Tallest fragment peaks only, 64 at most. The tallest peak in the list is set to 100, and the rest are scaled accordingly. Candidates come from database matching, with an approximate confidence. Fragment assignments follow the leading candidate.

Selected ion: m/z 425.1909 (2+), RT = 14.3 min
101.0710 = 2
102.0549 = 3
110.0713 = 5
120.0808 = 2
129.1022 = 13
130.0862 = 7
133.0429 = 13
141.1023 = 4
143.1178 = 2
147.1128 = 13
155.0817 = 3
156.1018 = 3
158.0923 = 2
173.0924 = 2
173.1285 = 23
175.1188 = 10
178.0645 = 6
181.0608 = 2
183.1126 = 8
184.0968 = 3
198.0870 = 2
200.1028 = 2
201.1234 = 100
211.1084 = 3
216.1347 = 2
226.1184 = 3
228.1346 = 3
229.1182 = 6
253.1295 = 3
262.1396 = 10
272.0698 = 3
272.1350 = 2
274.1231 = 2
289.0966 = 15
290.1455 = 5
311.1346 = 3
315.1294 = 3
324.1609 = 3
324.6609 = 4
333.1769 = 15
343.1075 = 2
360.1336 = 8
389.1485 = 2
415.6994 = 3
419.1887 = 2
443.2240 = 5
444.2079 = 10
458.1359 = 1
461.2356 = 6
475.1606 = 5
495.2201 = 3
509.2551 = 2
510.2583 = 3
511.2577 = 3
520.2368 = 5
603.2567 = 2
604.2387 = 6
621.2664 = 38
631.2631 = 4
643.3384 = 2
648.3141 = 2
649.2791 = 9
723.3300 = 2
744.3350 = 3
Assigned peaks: 101.0710 [imm Q] | 129.1022 [y1-H2O] | 130.0862 [y1-NH3] | 133.0429 [imm C(cam)] | 147.1128 [y1] | 200.1028 [int. QA] | 201.1234 [a2] | 211.1084 [b2-H2O] | 229.1182 [b2] | 262.1396 [y2] | 274.1231 [int. LC[Carbamidomethyl]] | 289.0966 [int. C[Carbamidomethyl]Q] | 311.1346 [y5^2+] | 315.1294 [int. QAD] | 333.1769 [y3] | 360.1336 [int. C[Carbamidomethyl]QA] | 389.1485 [b3] | 443.2240 [y4-H2O] | 444.2079 [y4-NH3] | 461.2356 [y4] | 475.1606 [int. C[Carbamidomethyl]QAD] | 603.2567 [y5-H2O] | 604.2387 [y5-NH3] | 621.2664 [y5]
Proposed peptide: DLC[Carbamidomethyl]QADK
Estimated confidence: 99%
Protein match: UDP-glucose 4-epimerase (GALE, Q14376)
Residues: 170-176
Protein's organism: Homo sapiens
Measured neutral mass: 848.367 Da
Stretches of unproven order: D1-L2

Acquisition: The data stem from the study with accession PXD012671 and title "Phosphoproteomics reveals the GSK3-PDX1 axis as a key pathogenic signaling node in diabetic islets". Species in the dataset: Homo sapiens and Mus musculus. The sample: material: pancreatic islets. Cleavage enzyme: trypsin. Fragmentation by HCD; spectra measured on Q Exactive.